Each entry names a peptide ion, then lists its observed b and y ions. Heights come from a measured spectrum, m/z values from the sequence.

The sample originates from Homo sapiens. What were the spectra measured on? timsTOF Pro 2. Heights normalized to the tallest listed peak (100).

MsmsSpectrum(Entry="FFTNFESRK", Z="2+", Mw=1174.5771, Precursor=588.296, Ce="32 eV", mz_values=[390.246, 519.289, 780.400, 786.346, 881.448], intensity_values=[60, 68, 78, 100, 57], ion=["y3", "y4", "y6", "b6", "y7"])

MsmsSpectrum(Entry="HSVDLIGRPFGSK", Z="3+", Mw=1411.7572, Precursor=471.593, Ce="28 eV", mz_values=[374.709, 431.251, 439.194, 439.746, 487.793, 535.287, 545.306, 552.278, 590.317, 594.840, 633.833, 638.356, 665.362, 748.410, 861.494, 974.578, 1089.605], intensity_values=[14, 55, 40, 98, 48, 39, 42, 58, 54, 56, 44, 100, 27, 74, 32, 27, 25], ion=["y7++", "y8++", "b4", "b8++", "y9++", "y5", "y10++", "b5", "b11++", "y11++", "b12++", "y12++", "b6", "y7", "y8", "y9", "y10"])

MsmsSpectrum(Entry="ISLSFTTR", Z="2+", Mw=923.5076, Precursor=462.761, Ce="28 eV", mz_values=[201.123, 377.214, 401.239, 524.283, 611.315, 724.399, 811.431], intensity_values=[36, 20, 12, 15, 36, 100, 59], ion=["b2", "y3", "b4", "y4", "y5", "y6", "y7"])

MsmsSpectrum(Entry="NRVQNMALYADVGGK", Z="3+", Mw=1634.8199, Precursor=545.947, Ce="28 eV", mz_values=[306.664, 370.220, 372.185, 407.703, 498.278, 546.288, 612.321, 709.352, 743.362, 814.399, 822.436, 893.473, 927.483, 1138.556], intensity_values=[63, 35, 47, 31, 34, 100, 21, 34, 17, 19, 15, 30, 23, 9], ion=["b5++", "b3", "b6++", "b7++", "b4", "y6", "b5", "y7", "b6", "b7", "y8", "y9", "b8", "y11"])

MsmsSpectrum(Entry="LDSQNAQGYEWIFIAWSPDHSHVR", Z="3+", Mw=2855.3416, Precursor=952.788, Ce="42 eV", mz_values=[424.212, 444.209, 467.728, 558.252, 560.768, 629.289, 635.337, 652.828, 726.363, 757.348, 782.905, 847.417, 875.944, 934.449, 940.466, 977.432, 1021.997, 1050.508, 1106.475, 1114.537, 1120.528, 1150.056, 1191.565, 1207.077, 1271.107, 1304.649, 1314.623, 1405.638, 1451.718], intensity_values=[59, 52, 40, 36, 57, 43, 100, 38, 59, 57, 47, 89, 36, 56, 43, 26, 33, 54, 54, 55, 53, 81, 41, 46, 41, 25, 60, 21, 17], ion=["y7++", "b4", "y8++", "b5", "y9++", "b6", "y5", "y11++", "y12++", "b7", "y13++", "y7", "y14++", "y8", "y15++", "b9", "y16++", "y17++", "b10", "y18++", "y9", "y19++", "y10", "y20++", "y21++", "y11", "y22++", "b12", "y12"])

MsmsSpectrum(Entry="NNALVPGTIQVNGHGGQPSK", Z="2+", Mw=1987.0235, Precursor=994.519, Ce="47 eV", mz_values=[413.214, 512.283, 609.336, 980.491, 1221.633, 1476.755], intensity_values=[91, 93, 100, 73, 70, 32], ion=["b4", "b5", "b6", "y10", "y12", "y15"])

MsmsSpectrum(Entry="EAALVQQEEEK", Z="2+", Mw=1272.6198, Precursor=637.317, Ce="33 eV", mz_values=[272.124, 385.208, 405.198, 484.277, 534.241, 612.335, 662.299, 790.358, 889.426, 1002.510, 1073.547, 1127.521], intensity_values=[84, 99, 72, 80, 69, 88, 84, 79, 100, 85, 64, 91], ion=["b3", "b4", "y3", "b5", "y4", "b6", "y5", "y6", "y7", "y8", "y9", "b10"])

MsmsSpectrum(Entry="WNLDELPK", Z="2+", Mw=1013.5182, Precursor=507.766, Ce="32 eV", mz_values=[244.166, 357.250, 486.292, 601.319, 714.403, 828.446], intensity_values=[32, 32, 23, 38, 29, 100], ion=["y2", "y3", "y4", "y5", "y6", "y7"])